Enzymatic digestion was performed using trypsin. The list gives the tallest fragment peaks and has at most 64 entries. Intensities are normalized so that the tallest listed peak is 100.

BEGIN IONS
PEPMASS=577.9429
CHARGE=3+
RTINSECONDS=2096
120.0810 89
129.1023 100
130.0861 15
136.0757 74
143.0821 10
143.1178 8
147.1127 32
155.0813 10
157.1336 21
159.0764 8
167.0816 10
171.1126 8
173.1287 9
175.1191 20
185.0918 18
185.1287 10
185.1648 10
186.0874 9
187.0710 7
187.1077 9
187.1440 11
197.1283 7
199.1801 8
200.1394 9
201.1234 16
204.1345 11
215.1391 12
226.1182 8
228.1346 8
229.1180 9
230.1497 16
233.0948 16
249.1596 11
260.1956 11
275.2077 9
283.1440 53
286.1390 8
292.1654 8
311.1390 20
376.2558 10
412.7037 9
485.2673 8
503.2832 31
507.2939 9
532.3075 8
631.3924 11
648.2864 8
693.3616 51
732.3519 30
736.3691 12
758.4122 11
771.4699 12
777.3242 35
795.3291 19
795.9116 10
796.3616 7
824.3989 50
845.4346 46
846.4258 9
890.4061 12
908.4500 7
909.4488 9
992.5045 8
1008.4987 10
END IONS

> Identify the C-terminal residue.
K, lysine.

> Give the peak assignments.
147.1127 [y1+ +K] | 275.2077 [y2+ +K] | 376.2558 [y3+ +T] | 507.2939 [y4+ +M] | 693.3616 [y6+ +DA] | 824.3989 [y7+ +M] | 412.7037 [y7++] | 736.3691 [y12++] | 795.3291 [b6+] | 129.1023 [y1-H2O+] | 130.0861 [y1-NH3+] | 648.2864 [b5-H2O+] | 777.3242 [b6-H2O+] | 890.4061 [b7-H2O+] | 233.0948 [a2+] | 136.0757 [Imm-Y]

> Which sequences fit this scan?
EMYKNEIMDAMTKK (confident)

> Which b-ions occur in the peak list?
b6.